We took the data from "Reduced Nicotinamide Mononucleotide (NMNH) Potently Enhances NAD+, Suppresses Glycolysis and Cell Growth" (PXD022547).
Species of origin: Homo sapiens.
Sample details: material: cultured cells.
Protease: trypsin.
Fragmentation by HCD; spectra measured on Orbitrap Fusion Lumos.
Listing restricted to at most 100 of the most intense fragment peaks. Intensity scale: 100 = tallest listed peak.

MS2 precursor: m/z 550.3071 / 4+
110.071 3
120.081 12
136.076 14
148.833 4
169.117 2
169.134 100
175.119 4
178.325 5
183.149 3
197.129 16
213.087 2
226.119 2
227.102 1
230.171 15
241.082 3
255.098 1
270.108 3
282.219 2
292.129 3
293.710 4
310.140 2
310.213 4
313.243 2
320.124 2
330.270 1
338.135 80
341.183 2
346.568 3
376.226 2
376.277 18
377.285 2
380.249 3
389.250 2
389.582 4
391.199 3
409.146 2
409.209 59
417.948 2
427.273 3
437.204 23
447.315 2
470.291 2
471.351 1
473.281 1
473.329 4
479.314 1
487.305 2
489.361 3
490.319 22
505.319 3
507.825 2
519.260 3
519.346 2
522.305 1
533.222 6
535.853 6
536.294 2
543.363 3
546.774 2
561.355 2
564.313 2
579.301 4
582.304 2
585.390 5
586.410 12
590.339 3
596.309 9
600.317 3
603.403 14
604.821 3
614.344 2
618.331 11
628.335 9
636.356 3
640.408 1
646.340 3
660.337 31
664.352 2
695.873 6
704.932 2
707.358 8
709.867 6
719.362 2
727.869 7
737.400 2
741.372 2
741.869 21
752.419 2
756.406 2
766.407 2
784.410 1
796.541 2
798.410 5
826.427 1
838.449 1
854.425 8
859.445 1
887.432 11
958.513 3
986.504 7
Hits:
1. [TMT6plex]-M[Oxidation]MALDREVQYLLNK[TMT6plex] (0.70)
2. [TMT6plex]-MM[Oxidation]ALDREVQYLLNK[TMT6plex] (0.30)
The doubt is over which residue is modified.
Protein match: Hypoxia up-regulated protein 1 (HYOU1, Q9Y4L1); Taxon: Homo sapiens; Observed mass: 2197.199 Da
What each peak is for the first candidate: y1 376.277 | y2 490.319 | y3 603.403 | b7++ 546.774 | b8++ 596.309 | b9++ 660.337 | b10++ 741.869 | b11++ 798.410 | y3-H2O 585.390 | Y immonium 136.076 | cleaved tag 230.171